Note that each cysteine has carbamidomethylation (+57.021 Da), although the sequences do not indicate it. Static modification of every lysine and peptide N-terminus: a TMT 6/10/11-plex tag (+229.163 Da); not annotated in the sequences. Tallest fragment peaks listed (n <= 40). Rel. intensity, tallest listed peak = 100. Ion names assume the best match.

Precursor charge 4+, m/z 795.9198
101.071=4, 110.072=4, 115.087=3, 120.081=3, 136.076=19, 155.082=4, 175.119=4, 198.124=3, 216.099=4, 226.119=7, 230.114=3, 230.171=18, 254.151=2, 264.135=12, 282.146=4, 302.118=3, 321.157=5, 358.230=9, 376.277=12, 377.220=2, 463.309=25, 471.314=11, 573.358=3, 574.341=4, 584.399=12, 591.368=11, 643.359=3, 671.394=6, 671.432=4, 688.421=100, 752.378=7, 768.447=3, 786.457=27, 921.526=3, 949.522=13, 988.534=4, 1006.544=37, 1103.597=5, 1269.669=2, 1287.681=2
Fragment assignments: 376.277: y1, 463.309: y2, 591.368: y3, 688.421: y4, 358.230: b1, 471.314: b2, 584.399: b3, 671.432: b4, 786.457: b5, 949.522: b6, 1006.544: b7, 1103.597: b8, 1287.681: b10, 573.358: y3-H2O, 574.341: y3-NH3, 671.394: y4-NH3, 768.447: b5-H2O, 988.534: b7-H2O, 1269.669: b10-H2O, 921.526: a6, 155.082: internal-GP, 198.124: internal-PQ-CO, 216.099: internal-SQ, 226.119: internal-PQ, 230.114: internal-TQ, 264.135: internal-PPS-H2O, 282.146: internal-PPS, 101.071: immonium Q, 136.076: immonium Y, 230.171: intact tag
Likeliest peptide: QLLSDYGPPSLGYTQGTGNSQVPQSK
Match confidence: confident, 99%
Modified residues: only the fixed ones
Chemical formula: C134[13C]8H224N34[15N]2O46
Calculated monoisotopic mass: 3179.6505 Da
Precursor mass error: -0.1 ppm
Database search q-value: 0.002
Species: Homo sapiens

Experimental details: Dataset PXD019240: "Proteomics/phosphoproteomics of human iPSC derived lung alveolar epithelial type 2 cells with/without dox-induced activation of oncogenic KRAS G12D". Sample source (organism): Homo sapiens. The digest was prepared with trypsin. MS/MS acquired on Q Exactive HF-X. Note that fragments of known charge are reported as if singly charged.